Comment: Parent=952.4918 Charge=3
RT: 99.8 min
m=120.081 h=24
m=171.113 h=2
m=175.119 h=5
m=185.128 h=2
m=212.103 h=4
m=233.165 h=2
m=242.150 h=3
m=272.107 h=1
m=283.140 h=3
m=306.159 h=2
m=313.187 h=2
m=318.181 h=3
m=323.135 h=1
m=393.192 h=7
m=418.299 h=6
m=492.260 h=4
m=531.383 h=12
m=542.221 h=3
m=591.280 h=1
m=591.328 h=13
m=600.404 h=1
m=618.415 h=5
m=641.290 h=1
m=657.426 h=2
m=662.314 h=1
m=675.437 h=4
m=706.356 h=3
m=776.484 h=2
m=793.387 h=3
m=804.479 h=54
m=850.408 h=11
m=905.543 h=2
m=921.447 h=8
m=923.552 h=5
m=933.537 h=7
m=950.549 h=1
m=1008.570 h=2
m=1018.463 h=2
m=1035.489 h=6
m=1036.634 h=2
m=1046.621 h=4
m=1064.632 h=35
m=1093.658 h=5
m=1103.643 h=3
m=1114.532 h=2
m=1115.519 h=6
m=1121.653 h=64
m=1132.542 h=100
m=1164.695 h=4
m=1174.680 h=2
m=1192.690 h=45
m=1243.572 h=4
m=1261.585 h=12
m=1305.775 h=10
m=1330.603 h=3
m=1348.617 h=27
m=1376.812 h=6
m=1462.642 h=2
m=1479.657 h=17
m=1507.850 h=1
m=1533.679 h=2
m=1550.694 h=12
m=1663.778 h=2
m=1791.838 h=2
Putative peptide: (tmtpro)-LISGEFIGALAMSEPNAGSDVVSMR
Match confidence: high, 99%
Next best: none
Modified residues: a TMTpro tag on the N-terminus
Elemental formula: C117[13C]7H204N30[15N]2O40S2
Calculated monoisotopic mass: 2854.4530 Da
Precursor error: +0.2 ppm
Backbone bonds with an ion: 23 of 24
From protein: Isovaleryl-CoA dehydrogenase, mitochondrial (Ivd, P12007)
Position in protein: 154-178
Organism: Rattus norvegicus
Annotated peaks: 175.12 -> y1 +R, 306.16 -> y2 +M, 393.19 -> y3 +S, 492.26 -> y4 +V, 591.33 -> y5 +V, 706.36 -> y6 +D, 793.39 -> y7 +S, 850.41 -> y8 +G, 921.45 -> y9 +A, 1035.49 -> y10 +N, 1132.54 -> y11 +P, 1261.59 -> y12 +E, 1348.62 -> y13 +S, 1479.66 -> y14 +M, 1550.69 -> y15 +A, 1663.78 -> y16 +L, 1791.84 -> y18 +GA, 418.30 -> b1 +(tmtpro)-L, 531.38 -> b2 +I, 618.42 -> b3 +S, 675.44 -> b4 +G, 804.48 -> b5 +E, 1064.63 -> b7 +FI, 1121.65 -> b8 +G, 1192.69 -> b9 +A, 1305.78 -> b10 +L, 1376.81 -> b11 +A, 1507.85 -> b12 +M, 1018.46 -> y10-NH3, 1114.53 -> y11-H2O, 1115.52 -> y11-NH3, 1243.57 -> y12-H2O, 1330.60 -> y13-H2O, 1462.64 -> y14-NH3, 1533.68 -> y15-NH3, 600.40 -> b3-H2O, 657.43 -> b4-H2O, 933.54 -> b6-H2O, 1046.62 -> b7-H2O, 1103.64 -> b8-H2O, 1174.68 -> b9-H2O, 776.48 -> a5, 1036.63 -> a7, 1093.66 -> a8, 1164.70 -> a9, 171.11 -> int. IG, 185.13 -> int. AL, 212.10 -> int. PN, 242.15 -> int. IGA, 283.14 -> int. PNA, 313.19 -> int. GALA, 318.18 -> int. FIG, 542.22 -> int. PNAGSD, 120.08 -> imm F

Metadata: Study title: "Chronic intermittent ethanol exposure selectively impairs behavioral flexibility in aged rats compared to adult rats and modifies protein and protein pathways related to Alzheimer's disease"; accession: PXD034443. Species: Rattus norvegicus. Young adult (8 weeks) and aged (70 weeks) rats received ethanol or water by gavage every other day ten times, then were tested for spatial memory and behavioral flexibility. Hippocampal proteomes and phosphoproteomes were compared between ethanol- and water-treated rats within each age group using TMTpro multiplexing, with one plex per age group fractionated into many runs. Cleavage enzyme: trypsin. The measurements were made on Q Exactive HF.